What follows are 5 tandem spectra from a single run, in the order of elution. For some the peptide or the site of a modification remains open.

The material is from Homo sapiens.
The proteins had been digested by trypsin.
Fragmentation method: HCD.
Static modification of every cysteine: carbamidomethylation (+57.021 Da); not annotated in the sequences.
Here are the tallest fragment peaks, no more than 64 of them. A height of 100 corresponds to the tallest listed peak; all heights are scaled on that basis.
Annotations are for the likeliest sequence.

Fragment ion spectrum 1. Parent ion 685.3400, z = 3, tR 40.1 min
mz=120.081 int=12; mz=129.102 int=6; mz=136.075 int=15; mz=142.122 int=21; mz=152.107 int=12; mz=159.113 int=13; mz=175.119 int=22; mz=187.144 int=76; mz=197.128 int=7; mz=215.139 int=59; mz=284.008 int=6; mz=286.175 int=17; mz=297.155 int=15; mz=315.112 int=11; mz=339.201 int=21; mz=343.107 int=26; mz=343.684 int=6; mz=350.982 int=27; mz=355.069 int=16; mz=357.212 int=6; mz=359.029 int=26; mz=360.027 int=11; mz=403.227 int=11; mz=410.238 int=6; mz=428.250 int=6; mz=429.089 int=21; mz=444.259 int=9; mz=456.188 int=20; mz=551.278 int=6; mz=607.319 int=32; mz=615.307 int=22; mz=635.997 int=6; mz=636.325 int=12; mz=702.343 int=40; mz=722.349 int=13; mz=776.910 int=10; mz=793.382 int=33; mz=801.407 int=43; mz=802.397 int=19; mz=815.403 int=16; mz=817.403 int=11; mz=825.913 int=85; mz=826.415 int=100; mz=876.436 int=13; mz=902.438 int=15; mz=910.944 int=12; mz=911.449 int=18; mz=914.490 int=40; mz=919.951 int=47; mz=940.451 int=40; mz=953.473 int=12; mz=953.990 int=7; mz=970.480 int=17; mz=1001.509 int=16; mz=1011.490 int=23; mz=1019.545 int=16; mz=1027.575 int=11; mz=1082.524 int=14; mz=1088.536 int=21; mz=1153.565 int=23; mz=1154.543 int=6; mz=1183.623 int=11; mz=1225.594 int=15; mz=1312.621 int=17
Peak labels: 175.119 -> y1 +R | 403.227 -> y3 +LD | 343.684 -> y5^2 +PW | 815.403 -> y6 +E | 1001.509 -> y8 +SV | 1088.536 -> y9 +S | 1225.594 -> y10 +H | 1312.621 -> y11 +S | 876.436 -> y15^2 | 919.951 -> y16^2 +S | 970.480 -> y17^2 +T | 215.139 -> b2 +LT | 825.913 -> b15^2 | 910.944 -> y16-H2O^2 | 911.449 -> y16-NH3^2 | 197.128 -> b2-H2O | 817.403 -> b15-NH3^2 | 187.144 -> a2 | 339.201 -> int PLQ | 826.415 -> b15^2 13C
Best hit: LTSTPLQSHSSVEPWLDR as its M+1 isotope [90%]
Modifications: none
Protein: Disco-interacting protein 2 homolog A (DIP2A, Q14689)

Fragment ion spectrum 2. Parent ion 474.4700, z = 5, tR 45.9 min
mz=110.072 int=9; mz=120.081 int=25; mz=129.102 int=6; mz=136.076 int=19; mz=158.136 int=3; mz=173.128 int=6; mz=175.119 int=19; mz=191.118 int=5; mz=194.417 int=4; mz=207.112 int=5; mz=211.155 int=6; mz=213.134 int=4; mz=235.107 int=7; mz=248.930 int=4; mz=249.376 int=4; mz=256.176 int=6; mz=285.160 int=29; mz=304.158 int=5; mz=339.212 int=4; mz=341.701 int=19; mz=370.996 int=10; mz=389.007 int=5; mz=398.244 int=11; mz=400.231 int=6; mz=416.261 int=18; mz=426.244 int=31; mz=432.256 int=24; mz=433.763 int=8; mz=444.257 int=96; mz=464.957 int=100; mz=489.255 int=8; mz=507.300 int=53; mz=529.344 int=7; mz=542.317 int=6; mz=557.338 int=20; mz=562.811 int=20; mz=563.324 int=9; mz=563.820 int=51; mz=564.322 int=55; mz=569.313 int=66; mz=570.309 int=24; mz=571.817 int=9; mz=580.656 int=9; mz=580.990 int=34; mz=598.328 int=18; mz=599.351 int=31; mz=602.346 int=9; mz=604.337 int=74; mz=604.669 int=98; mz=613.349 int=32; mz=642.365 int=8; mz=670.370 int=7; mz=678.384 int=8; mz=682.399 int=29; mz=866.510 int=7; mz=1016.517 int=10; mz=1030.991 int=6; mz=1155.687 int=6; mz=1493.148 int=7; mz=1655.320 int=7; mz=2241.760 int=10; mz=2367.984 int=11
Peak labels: 175.119 -> y1 +R | 304.158 -> y2 +E | 432.256 -> y3 +K | 569.313 -> y4 +H | 285.160 -> y4^2 | 682.399 -> y5 +I | 341.701 -> y5^2 | 398.244 -> y6^2 +L | 866.510 -> y7 +A | 433.763 -> y7^2 | 507.300 -> y8^2 +F | 571.817 -> y9^2 +E | 678.384 -> y11^2 +NV | 542.317 -> y13^3 +RL | 580.656 -> y14^3 +D | 604.337 -> y15^3 +A | 256.176 -> b2 +RV | 444.257 -> b4 +TS | 557.338 -> b5 +I | 563.820 -> b10^2 | 613.349 -> b11^2 +V | 562.811 -> y9-H2O^2 | 120.081 -> b2-NH3^2 | 339.212 -> b3-H2O | 426.244 -> b4-H2O | 416.261 -> a4 | 529.344 -> a5 | 110.072 -> imm(H) | 564.322 -> b10^2 13C | 580.990 -> y14^3 13C | 604.669 -> y15^3 13C
Best hit: RVTSIADRLNVEFALIHKER as its M+1 isotope [90%]
Modifications: none
Protein: Ribose-phosphate pyrophosphokinase 2 (PRPS2, P11908)

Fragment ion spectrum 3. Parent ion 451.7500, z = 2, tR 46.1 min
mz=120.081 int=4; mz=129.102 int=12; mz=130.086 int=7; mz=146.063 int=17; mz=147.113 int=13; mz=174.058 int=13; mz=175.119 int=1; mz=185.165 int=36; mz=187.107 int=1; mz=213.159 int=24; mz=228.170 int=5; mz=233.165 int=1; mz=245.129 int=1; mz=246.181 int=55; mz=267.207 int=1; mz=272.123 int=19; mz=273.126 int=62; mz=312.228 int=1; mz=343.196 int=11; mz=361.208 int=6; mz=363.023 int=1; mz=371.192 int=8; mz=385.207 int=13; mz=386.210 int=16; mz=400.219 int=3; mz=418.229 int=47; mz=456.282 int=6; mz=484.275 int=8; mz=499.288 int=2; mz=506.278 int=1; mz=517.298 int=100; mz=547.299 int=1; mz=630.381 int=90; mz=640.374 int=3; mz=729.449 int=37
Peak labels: 147.113 -> y1 +K | 246.181 -> y2 +V | 361.208 -> y3 +D | 418.229 -> y4 +G | 517.298 -> y5 +V | 630.381 -> y6 +L | 729.449 -> y7 +V | 174.058 -> b1 +[Acetyl]-M | 273.126 -> b2 +V | 386.210 -> b3 +L | 129.102 -> y1-H2O | 130.086 -> y1-NH3 | 228.170 -> y2-H2O | 343.196 -> y3-H2O | 400.219 -> y4-H2O | 499.288 -> y5-H2O | 146.063 -> a1 | 245.129 -> a2 | 185.165 -> int VL-CO | 213.159 -> int VL | 272.123 -> int VGD | 312.228 -> int VLV | 371.192 -> int VGDV | 385.207 -> int LVGD
Best hit: [Acetyl]-MVLVGDVK [90%]
Modifications: acetylation on the N-terminus

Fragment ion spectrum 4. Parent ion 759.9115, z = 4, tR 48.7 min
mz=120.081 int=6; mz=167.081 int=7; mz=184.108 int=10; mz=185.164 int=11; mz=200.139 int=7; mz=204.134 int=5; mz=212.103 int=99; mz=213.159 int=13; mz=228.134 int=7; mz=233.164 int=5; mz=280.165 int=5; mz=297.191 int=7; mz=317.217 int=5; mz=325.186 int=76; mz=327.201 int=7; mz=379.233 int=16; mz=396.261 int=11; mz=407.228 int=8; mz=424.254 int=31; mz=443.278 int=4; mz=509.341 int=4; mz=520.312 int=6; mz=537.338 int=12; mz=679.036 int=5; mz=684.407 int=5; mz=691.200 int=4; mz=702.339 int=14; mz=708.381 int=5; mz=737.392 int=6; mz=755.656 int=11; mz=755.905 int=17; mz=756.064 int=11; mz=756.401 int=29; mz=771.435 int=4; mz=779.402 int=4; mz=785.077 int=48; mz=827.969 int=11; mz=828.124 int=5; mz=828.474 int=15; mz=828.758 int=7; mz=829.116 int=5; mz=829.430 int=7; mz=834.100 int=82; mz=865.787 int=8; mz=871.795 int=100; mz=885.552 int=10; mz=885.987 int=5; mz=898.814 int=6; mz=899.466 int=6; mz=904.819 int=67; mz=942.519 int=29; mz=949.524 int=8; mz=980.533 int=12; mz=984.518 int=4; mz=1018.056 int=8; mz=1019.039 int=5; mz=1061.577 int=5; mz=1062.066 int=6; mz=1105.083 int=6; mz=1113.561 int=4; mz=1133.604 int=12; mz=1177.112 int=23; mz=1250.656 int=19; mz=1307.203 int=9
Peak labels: 204.134 -> y2 +GK | 317.217 -> y3 +L | 885.552 -> y8 | 443.278 -> y8^2 | 949.524 -> y17^2 | 1018.056 -> y18^2 +H | 679.036 -> y18^3 | 1061.577 -> y19^2 +S | 1105.083 -> y20^2 +S | 1133.604 -> y21^2 +G | 756.064 -> y21^3 | 1177.112 -> y22^2 +S | 785.077 -> y22^3 | 1250.656 -> y23^2 +F | 834.100 -> y23^3 | 1307.203 -> y24^2 +L | 871.795 -> y24^3 | 904.819 -> y25^3 +V | 942.519 -> y26^3 +I | 980.533 -> y27^3 +N | 212.103 -> b2 +PN | 325.186 -> b3 +I | 424.254 -> b4 +V | 537.338 -> b5 +L | 684.407 -> b6 +F | 771.435 -> b7 +S | 1019.039 -> b19^2 | 407.228 -> b4-NH3 | 520.312 -> b5-NH3 | 984.518 -> b10-H2O | 184.108 -> a2 | 297.191 -> a3 | 396.261 -> a4 | 509.341 -> a5 | 755.656 -> p-NH3^4 | 185.164 -> int IV-CO | 200.139 -> int NI-CO | 213.159 -> int IV | 228.134 -> int NI | 327.201 -> int NIV | 120.081 -> imm(F) | 755.905 -> p-NH3^4 13C | 756.401 -> y21^3 13C
Best hit: PNIVLFSGSSHQDLSQRVADRLGLELGK [99%]
Modifications: none
Protein: Ribose-phosphate pyrophosphokinase 2 (PRPS2, P11908)

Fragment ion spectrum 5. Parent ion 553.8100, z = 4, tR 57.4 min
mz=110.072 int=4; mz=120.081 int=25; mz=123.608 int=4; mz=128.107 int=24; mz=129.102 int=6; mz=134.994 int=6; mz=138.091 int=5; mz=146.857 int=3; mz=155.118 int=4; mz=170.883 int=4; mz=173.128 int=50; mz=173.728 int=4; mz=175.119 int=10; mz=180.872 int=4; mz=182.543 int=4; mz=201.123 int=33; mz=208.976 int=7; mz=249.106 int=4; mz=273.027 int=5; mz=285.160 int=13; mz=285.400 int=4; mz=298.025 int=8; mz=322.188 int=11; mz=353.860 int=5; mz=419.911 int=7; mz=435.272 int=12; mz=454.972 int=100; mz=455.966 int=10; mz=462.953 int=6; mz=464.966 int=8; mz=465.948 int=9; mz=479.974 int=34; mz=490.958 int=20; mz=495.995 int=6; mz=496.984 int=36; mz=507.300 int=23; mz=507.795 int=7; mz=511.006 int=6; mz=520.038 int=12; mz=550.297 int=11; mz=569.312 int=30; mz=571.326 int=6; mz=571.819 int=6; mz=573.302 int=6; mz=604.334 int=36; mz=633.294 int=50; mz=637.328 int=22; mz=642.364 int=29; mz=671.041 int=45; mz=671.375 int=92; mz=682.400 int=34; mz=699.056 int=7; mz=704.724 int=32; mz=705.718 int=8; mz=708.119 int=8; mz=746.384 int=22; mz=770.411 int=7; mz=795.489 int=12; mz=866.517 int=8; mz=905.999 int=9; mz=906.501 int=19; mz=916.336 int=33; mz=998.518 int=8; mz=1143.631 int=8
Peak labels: 175.119 -> y1 +R | 569.312 -> y4 +HKE | 285.160 -> y4^2 | 682.400 -> y5 +I | 795.489 -> y6 +L | 866.517 -> y7 +A | 507.300 -> y8^2 +F | 571.819 -> y9^2 +E | 905.999 -> y15^2 | 604.334 -> y15^3 | 671.041 -> y17^3 +SI | 704.724 -> y18^3 +T | 201.123 -> b2 +VT | 173.128 -> a2 | 435.272 -> int ALIH | 110.072 -> imm(H) | 120.081 -> imm(F) | 671.375 -> y17^3 13C | 906.501 -> y15^2 13C
Best hit: VTSIADRLNVEFALIHKER as its M+1 isotope [70%] / VTSIADRLN[Deamidated]VEFALIHKER [15%]
The 1 Da shift has two readings: isotope or deamidation.
Protein: Ribose-phosphate pyrophosphokinase 2 (PRPS2, P11908)